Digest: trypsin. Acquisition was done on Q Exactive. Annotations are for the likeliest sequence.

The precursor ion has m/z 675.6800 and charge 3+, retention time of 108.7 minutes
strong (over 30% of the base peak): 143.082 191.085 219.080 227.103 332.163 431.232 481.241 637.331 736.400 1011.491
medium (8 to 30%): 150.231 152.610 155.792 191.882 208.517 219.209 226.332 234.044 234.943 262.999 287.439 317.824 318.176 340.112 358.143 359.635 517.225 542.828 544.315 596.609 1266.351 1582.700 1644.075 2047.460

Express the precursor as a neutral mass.
Neutral mass: 2024.018 Da; formula: (m/z − 1.00728) × 3.

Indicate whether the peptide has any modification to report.
No modifications to list.

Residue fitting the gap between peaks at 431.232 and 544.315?
Measured gap 113.083 versus residue mass 113.084: a match to leucine or isoleucine (L/I).

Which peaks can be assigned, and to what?
* 191.085 = a2
* 219.080 = b2
* 227.103 = internal PE
* 318.176 = y3
* 332.163 = b3
* 358.143 = internal PEM
* 431.232 = b4
* 481.241 = y4
* 544.315 = b5
* 637.331 = y6
* 736.400 = y7
* 1011.491 = y10

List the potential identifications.
SMIVLPEMIGSMVGVYNGK
Probability correct: 99%